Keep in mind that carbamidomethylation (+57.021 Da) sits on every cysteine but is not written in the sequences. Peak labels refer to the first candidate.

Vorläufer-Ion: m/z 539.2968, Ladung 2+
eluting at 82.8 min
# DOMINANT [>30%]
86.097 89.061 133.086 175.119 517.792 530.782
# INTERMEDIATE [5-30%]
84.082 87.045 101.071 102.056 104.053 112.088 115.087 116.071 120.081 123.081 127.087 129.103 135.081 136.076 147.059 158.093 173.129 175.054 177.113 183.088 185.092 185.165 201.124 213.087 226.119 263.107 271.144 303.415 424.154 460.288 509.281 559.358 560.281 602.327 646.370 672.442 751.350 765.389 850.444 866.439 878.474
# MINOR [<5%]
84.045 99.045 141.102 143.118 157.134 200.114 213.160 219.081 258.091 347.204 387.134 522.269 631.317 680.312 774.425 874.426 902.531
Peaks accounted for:
- 175.119: y1
- 602.327: y5
- 765.389: y6
- 878.474: y7
- 200.114: b1
- 646.370: b5
- 774.425: b6
- 158.093: y1-NH3
- 530.782: precursor-NH3(2+)
- 84.045: imm. E-H2O
- 86.097: imm. L/I
- 101.071: imm. Q
- 102.056: imm. E
- 112.088: imm. R-NH3
- 136.076: imm. Y
Peptide call: (carb)-RIYGLQER, favoured, 70%

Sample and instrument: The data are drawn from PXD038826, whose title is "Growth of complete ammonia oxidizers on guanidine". Taxon: Candidatus Nitrospira inopinata. The proteins underwent trypsin digestion. The spectra come from Q Exactive HF, and fragmentation was by HCD.